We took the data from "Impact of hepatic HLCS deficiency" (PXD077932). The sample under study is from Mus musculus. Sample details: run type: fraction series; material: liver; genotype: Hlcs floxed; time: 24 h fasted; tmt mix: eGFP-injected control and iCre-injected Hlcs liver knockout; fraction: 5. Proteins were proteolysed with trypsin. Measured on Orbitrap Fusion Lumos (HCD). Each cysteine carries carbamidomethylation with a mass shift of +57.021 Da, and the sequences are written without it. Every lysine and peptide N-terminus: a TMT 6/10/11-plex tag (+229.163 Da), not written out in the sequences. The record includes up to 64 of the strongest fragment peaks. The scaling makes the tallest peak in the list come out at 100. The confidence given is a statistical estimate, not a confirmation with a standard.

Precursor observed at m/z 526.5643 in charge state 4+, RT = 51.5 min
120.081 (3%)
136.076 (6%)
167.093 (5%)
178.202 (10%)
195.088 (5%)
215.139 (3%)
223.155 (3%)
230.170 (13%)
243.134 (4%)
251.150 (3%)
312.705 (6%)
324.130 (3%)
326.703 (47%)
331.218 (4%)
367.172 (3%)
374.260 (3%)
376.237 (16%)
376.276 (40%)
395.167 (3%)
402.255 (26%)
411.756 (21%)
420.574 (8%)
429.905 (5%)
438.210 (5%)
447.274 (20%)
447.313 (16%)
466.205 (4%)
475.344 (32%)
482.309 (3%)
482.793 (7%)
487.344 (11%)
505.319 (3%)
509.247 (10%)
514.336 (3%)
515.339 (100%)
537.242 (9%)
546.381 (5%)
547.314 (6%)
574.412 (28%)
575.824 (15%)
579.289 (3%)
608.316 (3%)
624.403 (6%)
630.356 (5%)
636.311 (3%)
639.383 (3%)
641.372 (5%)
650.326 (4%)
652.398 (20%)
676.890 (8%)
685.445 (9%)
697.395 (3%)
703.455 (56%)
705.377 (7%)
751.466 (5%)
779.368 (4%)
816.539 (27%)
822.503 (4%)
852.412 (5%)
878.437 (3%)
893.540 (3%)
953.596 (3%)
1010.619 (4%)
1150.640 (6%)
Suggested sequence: TALHVAAAEGHIEVVK (almost certain, 99%)
Mods: only the fixed ones
Calculated mass: 2102.2254 Da
Precursor error: +1.3 ppm
Explained intensity: 81%
Cleavages seen: 15 of 15
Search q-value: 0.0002
Protein: Glutaminase liver isoform, mitochondrial (Gls2, Q571F8)
Species: Mus musculus
Observed mass: 2102.228 Da
Order taken from the database: none
Fragment matches: 167.093: internal GH-CO, 195.088: internal GH, 215.139: internal IE-CO, 223.155: internal LH-CO, 230.170: cleaved tag, 243.134: internal IE, 251.150: internal LH, 324.130: internal EGH, 326.703: b(4)^2, 331.218: b(1), 374.260: a(2), 376.237: b(5)^2, 376.276: y(1), 395.167: internal AEGH, 402.255: b(2), 411.756: b(6)^2, 429.905: b(11)^3, 447.274: b(7)^2, 475.344: y(2), 482.793: b(8)^2, 487.344: a(3), 515.339: b(3), 547.314: b(9)^2, 574.412: y(3), 575.824: b(10)^2, 624.403: a(4), 641.372: y(10)^2, 652.398: b(4), 676.890: y(11)^2, 685.445: y(4)-H2O, 703.455: y(4), 751.466: b(5), 816.539: y(5), 822.503: b(6), 893.540: b(7), 953.596: y(6), 1010.619: y(7), 1150.640: b(10)